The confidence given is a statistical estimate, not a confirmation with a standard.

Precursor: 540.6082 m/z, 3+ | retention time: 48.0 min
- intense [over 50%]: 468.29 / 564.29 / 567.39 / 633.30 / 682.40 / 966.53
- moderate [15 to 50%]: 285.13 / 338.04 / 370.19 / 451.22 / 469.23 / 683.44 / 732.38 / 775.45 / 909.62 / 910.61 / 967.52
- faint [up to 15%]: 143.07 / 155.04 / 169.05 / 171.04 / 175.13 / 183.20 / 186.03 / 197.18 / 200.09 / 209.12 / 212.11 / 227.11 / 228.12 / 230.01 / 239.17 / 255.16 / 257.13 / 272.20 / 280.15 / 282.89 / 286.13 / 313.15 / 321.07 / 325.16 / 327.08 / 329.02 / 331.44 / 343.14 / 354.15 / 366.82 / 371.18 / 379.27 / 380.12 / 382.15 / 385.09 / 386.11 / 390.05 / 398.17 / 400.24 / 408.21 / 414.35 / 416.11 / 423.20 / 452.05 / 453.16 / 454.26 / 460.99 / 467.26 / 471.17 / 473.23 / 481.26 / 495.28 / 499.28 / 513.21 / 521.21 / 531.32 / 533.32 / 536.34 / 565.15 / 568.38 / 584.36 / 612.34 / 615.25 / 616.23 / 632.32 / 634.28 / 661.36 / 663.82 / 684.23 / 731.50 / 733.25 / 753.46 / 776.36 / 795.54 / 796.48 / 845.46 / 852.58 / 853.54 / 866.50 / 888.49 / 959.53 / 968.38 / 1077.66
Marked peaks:
155.04 y1
313.15 y3
473.23 y4
633.30 y5
732.38 y6
845.46 y7
959.53 y8
338.04 b3
451.22 b4
564.29 b5
661.36 b6
775.45 b7
888.49 b8
615.25 y5-H2O
616.23 y5-NH3
536.34 a5
452.05 b4 13C
565.15 b5 13C
634.28 y5 13C
733.25 y6 13C
776.36 b7 13C
ID: AHEILPNLVC[Carbamidomethyl]C[Carbamidomethyl]SAK[Label:13C(6)15N(2)] (very high)
Modifications: carbamidomethylation on C10, carbamidomethylation on C11 and a heavy SILAC label on K14
Molecular formula: C62[13C]6H114N18[15N]2O21S2
Calculated mass: 1618.8051 Da
Matched intensity: 26%
From protein: T-complex protein 1 subunit theta (CCT8, P50990)
Position in protein: 139-152
Species: Homo sapiens
Residues whose order the peaks leave open: A1-E3, S12-A13

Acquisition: The sample was prepared from Homo sapiens. SILAC-labelled HEK293 Flp-In T-REx cells, siRNA knockdown for 72 h, equal lysate amounts mixed, urea lysis, reduction/alkylation, tryptic in-solution digestion; Vanquish Neo UHPLC coupled to Orbitrap Ascend Tribrid. The sample: strain: HEK293 Flp-In T-REx; material: whole cell lysate; medium: SILAC DMEM high glucose with 10% dialyzed FBS; time: 72 h after siRNA transfection; silac mix: TRABD siRNA versus non-targeting siRNA. The peptides result from digestion with trypsin. The peptide ions were fragmented by HCD; the mass spectrometer was Orbitrap Ascend. Low-resolution MS/MS; allow 0.5 m/z on fragment masses.